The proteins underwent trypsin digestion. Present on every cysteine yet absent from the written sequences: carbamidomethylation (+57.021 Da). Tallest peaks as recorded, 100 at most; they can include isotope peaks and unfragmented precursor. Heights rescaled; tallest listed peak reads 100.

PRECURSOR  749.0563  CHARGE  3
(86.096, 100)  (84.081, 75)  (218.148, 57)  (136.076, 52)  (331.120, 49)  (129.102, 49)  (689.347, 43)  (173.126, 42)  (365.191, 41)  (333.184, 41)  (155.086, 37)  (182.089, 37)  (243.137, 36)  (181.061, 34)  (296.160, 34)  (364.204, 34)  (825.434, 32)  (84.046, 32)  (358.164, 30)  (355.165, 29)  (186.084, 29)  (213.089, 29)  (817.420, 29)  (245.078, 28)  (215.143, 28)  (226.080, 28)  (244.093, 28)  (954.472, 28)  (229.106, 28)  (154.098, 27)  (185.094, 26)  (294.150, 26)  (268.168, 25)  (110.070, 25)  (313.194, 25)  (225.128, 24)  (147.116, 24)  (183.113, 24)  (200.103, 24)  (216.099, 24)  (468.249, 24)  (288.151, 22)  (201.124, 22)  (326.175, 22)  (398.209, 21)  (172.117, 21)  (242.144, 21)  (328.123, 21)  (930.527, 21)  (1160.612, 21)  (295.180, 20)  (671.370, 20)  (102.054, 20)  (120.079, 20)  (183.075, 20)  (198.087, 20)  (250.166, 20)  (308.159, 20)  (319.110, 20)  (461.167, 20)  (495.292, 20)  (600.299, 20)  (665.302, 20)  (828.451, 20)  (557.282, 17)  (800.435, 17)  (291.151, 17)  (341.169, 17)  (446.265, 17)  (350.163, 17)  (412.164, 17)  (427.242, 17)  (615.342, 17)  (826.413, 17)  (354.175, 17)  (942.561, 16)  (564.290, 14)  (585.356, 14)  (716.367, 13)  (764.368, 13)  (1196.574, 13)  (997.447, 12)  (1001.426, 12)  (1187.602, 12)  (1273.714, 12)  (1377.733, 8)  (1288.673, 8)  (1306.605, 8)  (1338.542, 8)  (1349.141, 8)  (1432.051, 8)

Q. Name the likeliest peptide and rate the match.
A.
1. QALSLSQDELETLKNEIDAK	99%

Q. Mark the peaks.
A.
ion	m/z
E-18 immonium	84.046
K-17 immonium	84.081
L/I immonium	86.096
E immonium	102.054
y1-18	129.102
y1	147.116
b2-18	182.089
b2-17	183.075
b2	200.103
y2-17	201.124
y2	218.148
y5^2	288.151
b3-18	295.180
b3-17	296.160
b3	313.194
internal-SQD	331.120
y3	333.184
internal-DEL	358.164
y4	446.265
b5-18	495.292
y5-18	557.282
y6	689.347
y7-17	800.435
y7	817.420
b8-18	825.434
b8-17	826.413
y8	930.527
b9-18	954.472
y10	1160.612
b11-18	1196.574
y11	1273.714

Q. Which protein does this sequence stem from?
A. Glutamyl-tRNA(Gln) amidotransferase subunit A (gatA, P56114, Helicobacter pylori), residues 6 to 25.

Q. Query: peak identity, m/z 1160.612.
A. The peak at m/z 1160.612 belongs to y10, i.e. the last 10 residues (ETLKNEIDAK), charge 1+.

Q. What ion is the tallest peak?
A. The ion at m/z 86.096 is L/I immonium, corresponding to the immonium ion of leucine or isoleucine.

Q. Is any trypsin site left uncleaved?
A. Yes, 1: after K14.